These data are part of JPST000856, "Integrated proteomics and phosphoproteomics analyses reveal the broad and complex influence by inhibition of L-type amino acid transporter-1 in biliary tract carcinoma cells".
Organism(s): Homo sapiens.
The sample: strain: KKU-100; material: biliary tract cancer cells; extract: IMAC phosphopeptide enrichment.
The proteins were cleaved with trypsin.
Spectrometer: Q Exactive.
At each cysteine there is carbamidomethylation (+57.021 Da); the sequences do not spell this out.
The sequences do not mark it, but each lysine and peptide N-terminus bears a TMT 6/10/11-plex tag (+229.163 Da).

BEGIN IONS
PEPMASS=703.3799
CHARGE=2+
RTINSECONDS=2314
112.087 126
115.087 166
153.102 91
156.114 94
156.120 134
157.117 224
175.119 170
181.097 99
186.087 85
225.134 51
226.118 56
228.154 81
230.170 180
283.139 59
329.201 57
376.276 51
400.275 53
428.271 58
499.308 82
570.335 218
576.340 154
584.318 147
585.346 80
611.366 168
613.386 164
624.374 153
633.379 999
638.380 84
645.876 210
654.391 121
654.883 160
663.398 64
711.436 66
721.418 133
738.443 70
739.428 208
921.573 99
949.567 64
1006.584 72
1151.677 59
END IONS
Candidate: TPART(ph)AGAPVR
Probability: 80%
Lower-ranked matches: T(ph)PARTAGAPVR, probability 10%
The doubt is over which residue is modified.
From protein: PHD and RING finger domain-containing protein 1 (PHRF1, Q9P1Y6)
Residues: 591-601
Taxon: Homo sapiens
Measured neutral mass: 1404.745 Da
Interpreted peaks (first sequence):
570.34 y6
230.17 whole tag
175.12 y1
112.09 R-NH3 immonium
654.39 precursor-H3PO4^2
638.38 b4-NH3
499.31 b3
738.44 b5-H3PO4
428.27 b2
400.28 a2